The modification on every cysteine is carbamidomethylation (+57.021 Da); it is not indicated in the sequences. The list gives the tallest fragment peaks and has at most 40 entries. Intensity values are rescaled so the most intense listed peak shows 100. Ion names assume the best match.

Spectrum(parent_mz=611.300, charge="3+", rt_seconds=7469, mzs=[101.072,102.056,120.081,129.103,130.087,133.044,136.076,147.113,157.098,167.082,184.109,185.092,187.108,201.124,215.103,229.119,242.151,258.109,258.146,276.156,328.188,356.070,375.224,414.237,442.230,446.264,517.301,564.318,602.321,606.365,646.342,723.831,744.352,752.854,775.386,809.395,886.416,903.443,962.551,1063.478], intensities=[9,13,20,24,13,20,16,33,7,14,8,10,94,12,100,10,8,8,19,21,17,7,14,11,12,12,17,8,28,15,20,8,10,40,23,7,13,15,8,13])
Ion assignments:
y1 147.113
y2 276.156
y3 375.224
y4 446.264
y5 517.301
y6 646.342
y7 775.386
y8 903.443
y9 1063.478
y14^2 752.854
y15^2 809.395
b2 215.103
b3 328.188
y1-H2O 129.103
y1-NH3 130.087
y2-H2O 258.146
y8-NH3 886.416
a2 187.108
internal PS-CO 157.098
internal PS-H2O 167.082
internal PS 185.092
internal VE-CO 201.124
internal VE 229.119
internal AAV 242.151
internal QE 258.109
internal PSSGL 442.230
Q immonium 101.072
E immonium 102.056
C(cam) immonium 133.044
Top candidate: DVLPSSGLCQEEAAVEK
How sure: 99%
Cleavages seen: 11 of 16; From protein: Zinc finger protein 587 (ZNF587, Q96SQ5)

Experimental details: The sample derives from Homo sapiens. The sample: material: colorectal tissue, microdissected cells (FFPE); clinical group: adenoma. The digest was prepared with trypsin. The fragments were produced by HCD.